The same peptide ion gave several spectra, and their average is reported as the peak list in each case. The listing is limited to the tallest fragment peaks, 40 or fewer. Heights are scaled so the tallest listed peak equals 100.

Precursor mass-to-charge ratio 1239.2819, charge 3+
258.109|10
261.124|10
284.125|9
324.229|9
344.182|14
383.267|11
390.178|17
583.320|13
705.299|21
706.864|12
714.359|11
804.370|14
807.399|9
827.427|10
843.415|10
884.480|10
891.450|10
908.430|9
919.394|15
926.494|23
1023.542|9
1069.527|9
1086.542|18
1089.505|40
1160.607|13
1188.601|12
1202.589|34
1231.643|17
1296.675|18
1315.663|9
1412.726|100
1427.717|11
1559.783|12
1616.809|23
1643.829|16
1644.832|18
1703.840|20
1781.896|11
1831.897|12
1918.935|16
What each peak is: 1412.726 -> y12 | 1089.505 -> y9 | 1202.589 -> y10 | 1616.809 -> y14 | 705.299 -> y5 | 1703.840 -> y15 | 1086.542 -> b11 | 1296.675 -> b13 | 390.178 -> y3 | 1918.935 -> y18 | 919.394 -> y7 | 804.370 -> y6 | 1559.783 -> y13 | 706.864 -> y12(2+) | 1831.897 -> y17 | 383.267 -> b4 | 1427.717 -> b14 | 258.109 -> int GEA | 884.480 -> b9 | 843.415 -> y15-H2O(2+) | 1069.527 -> b11-NH3 | 1315.663 -> y11 | 324.229 -> int PIL
Peptide call: LAVVSTANQDSPLMGEAISGASGFPILGLDVWEHAY (very high)
Mods: none
Calculated mass: 3714.8240 Da
Share of listed intensity explained: 68%
Backbone bonds with an ion: 18 of 35
Stretches of unproven order: L1-V4, S5-Q9, D10-S11, P12-L13, G15-I18, G20-A21, G28-L29, W32-E33, H34-Y36

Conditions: The sample material stems from Escherichia coli. The experiment used HCD for fragmentation.